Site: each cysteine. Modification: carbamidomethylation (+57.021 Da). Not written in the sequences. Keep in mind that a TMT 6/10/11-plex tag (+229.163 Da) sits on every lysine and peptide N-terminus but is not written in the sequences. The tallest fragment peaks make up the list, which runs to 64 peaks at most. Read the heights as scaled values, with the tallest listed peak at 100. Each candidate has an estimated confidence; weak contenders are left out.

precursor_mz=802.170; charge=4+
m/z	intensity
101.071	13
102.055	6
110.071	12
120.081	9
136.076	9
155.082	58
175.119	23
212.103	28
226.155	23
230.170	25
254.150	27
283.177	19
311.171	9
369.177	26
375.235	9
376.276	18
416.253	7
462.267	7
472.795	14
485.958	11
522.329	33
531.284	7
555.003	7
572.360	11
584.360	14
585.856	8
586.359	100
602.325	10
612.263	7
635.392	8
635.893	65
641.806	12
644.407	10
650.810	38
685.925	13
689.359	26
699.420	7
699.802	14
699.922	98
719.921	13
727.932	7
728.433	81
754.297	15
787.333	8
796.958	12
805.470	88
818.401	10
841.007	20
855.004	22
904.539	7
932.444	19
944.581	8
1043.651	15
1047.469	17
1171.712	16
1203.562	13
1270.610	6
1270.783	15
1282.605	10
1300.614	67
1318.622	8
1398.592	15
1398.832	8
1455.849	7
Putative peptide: DKELVQVQGPGVVPGVDNESAS(ph)SSIR
Estimated confidence: 0.90
Close rivals: DKELVQVQGPGVVPGVDNESASS(ph)SIR, probability 0.05
Mods: phosphorylation on S22 | Molecular formula: C128[13C]8H228N35[15N]2O49P | Intensity explained: 81% | Bonds covered: 14 of 25 | Source protein: Proton-activated chloride channel (Pacc1, Q66H28) | Precursor neutral mass: 3204.651 Da | Order not fixed by the main ion series: D1-E3, P10-G11, P14-E19, S20-S22, S24-I25
Assignments for the leading candidate: 175.12 = y1 +R; 375.24 = y3 +SI; 462.27 = y4 +S; 787.33 = y7 +SAS(ph); 1398.59 = y13; 699.80 = y13++; 416.25 = b3++ +DKE; 944.58 = b4 +L; 472.80 = b4++; 1043.65 = b5 +V; 522.33 = b5++; 1171.71 = b6 +Q; 586.36 = b6++; 1270.78 = b7 +V; 635.89 = b7++; 1398.83 = b8 +Q; 699.92 = b8++; 1455.85 = b9 +G; 728.43 = b9++; 805.47 = b11++ +PG; 855.00 = b12++ +V; 904.54 = b13++ +V; 531.28 = y5-H3PO4; 602.33 = y6-H3PO4; 689.36 = y7-H3PO4; 818.40 = y8-H3PO4; 932.44 = y9-H3PO4; 1047.47 = y10-H3PO4; 1203.56 = y12-H3PO4; 1300.61 = y13-H3PO4; 650.81 = y13-H3PO4++; 719.92 = b9-NH3++; 796.96 = b11-NH3++; 155.08 = int(GP); 212.10 = int(GPG); 254.15 = int(PGV); 311.17 = int(GPGV); 369.18 = int(PGVD); 612.26 = int(PGVDNE); 101.07 = imm. Q; 102.06 = imm. E; 230.17 = tag ion

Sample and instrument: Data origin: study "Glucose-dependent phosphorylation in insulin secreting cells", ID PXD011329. The sample was obtained from Rattus norvegicus. Sample conditions: strain: INS-1E; material: cell lysate; medium: Krebs-Ringer bicarbonate HEPES buffer; extract: TiO2 phosphopeptide-enriched; multiplexed conditions: high glucose 16.7 mM and low glucose 2.5 mM at 5, 30 and 60 min. Digested with trypsin. The instrument in this experiment was LTQ Orbitrap Elite.